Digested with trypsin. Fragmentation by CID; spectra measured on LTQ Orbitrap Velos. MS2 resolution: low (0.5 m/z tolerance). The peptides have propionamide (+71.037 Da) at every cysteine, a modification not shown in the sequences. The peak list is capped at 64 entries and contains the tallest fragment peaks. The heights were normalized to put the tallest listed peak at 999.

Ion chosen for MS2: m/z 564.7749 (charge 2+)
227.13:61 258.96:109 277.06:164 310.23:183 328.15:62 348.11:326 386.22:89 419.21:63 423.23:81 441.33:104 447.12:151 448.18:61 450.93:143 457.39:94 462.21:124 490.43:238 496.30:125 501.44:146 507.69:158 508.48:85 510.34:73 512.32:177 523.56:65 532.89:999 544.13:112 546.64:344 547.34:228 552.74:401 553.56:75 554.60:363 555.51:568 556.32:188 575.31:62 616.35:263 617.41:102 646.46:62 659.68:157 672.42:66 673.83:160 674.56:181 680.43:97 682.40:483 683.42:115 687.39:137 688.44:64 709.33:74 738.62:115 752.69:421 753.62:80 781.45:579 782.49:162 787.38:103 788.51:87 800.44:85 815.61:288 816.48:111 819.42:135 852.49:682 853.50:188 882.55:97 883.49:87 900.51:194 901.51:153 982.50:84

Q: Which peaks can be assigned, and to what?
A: {"310.23": "y2", "423.23": "y3", "682.40": "y5", "781.45": "y6", "852.49": "y7", "277.06": "b2", "348.11": "b3", "447.12": "b4", "575.31": "b5", "819.42": "b7", "982.50": "b8", "419.21": "a4", "555.51": "precursor-H2O 2+", "448.18": "b4 13C", "683.42": "y5 13C", "782.49": "y6 13C", "853.50": "y7 13C"}

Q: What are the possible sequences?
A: M[Oxidation]EAVQMLYK
P(correct): 0.99

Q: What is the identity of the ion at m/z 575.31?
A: m/z 575.31 is assigned as b5, that is, the first 5 residues (MEAVQ), charge 1+.

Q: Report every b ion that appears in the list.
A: b2, b3, b4, b5, b7 and b8.

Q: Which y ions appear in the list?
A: y2, y3, y5, y6 and y7.